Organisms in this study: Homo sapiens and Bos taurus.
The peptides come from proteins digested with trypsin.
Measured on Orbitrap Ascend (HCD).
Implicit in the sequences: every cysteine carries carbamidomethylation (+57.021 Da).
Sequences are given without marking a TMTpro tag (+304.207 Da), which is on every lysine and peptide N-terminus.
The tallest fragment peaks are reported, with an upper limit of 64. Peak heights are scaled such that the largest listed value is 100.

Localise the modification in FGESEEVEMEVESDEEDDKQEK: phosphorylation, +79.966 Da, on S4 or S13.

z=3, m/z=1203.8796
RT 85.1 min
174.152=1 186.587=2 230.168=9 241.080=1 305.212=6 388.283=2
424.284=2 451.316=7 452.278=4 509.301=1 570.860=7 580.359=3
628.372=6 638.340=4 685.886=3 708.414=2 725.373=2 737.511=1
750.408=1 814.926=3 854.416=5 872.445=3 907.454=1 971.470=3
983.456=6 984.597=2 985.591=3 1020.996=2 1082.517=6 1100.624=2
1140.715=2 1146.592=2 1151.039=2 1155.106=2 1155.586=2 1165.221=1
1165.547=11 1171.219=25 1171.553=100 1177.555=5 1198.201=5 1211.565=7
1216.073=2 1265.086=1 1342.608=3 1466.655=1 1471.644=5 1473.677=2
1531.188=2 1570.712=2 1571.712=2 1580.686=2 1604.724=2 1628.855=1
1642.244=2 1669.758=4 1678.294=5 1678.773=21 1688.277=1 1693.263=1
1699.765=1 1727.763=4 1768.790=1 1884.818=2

The observation of b6 at 983.456, b7 at 1082.517 and b8 at 1211.565 is consistent with S13 and inconsistent with S4. The peptide is FGESEEVEMEVES(+79.97)DEEDDKQEK, with the modification on S13.

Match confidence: almost certain, 99%
What each peak is: 451.316 y1 | 580.359 y2 | 708.414 y3 | 1140.715 y4 | 570.860 y4 2+ | 628.372 y5 2+ | 685.886 y6 2+ | 750.408 y7 2+ | 1628.855 y8 | 814.926 y8 2+ | 872.445 y9 2+ | 452.278 b1 | 509.301 b2 | 638.340 b3 | 725.373 b4 | 854.416 b5 | 983.456 b6 | 1082.517 b7 | 1211.565 b8 | 1342.608 b9 | 1471.644 b10 | 1570.712 b11 | 1699.765 b12 | 971.470 y11-H3PO4 2+ | 1020.996 y12-H3PO4 2+ | 1151.039 y14-H3PO4 2+ | 1265.086 y16-H3PO4 2+ | 1768.790 b13-H3PO4 | 1466.655 b20-H3PO4 2+ | 1531.188 b21-H3PO4 2+ | 424.284 a1 | 1171.219 precursor-H3PO4 3+ | 1198.201 precursor-NH3 3+ | 305.212 whole tag | 1171.553 precursor-H3PO4 3+ isotope | 1571.712 b11 isotope